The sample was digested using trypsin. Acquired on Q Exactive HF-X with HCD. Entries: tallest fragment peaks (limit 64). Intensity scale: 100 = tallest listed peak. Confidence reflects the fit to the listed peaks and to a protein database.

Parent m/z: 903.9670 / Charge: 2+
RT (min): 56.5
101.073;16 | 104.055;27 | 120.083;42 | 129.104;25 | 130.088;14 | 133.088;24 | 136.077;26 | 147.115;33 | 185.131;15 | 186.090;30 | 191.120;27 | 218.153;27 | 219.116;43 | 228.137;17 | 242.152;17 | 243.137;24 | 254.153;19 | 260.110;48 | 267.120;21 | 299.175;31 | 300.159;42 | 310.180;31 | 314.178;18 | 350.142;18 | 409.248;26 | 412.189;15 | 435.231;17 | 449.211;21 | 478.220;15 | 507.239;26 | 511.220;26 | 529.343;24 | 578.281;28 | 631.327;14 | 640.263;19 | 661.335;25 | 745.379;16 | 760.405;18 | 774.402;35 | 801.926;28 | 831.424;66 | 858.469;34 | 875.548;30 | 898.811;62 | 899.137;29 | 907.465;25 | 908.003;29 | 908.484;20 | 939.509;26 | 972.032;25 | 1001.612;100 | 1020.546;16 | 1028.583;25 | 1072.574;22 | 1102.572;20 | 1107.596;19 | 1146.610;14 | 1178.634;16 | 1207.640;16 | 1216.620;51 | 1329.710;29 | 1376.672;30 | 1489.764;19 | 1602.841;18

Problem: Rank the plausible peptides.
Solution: AFMQLNYTQMAVVYK (confidence 0.90)

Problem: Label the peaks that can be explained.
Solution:
ion	m/z
y1	147.115
y2	310.180
y3	409.248
y8	939.509
y9	1102.572
y10	1216.620
y11	1329.710
b2	219.116
b4	478.220
y1-H2O	129.104
y1-NH3	130.088
a2	191.120
imm. Q	101.073
imm. M	104.055
imm. F	120.083
imm. Y	136.077

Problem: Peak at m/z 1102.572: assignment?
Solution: m/z 1102.572 is y9: the last 9 residues (YTQMAVVYK), charge 1+.

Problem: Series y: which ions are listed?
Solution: y1, y2, y3, y8, y9, y10 and y11.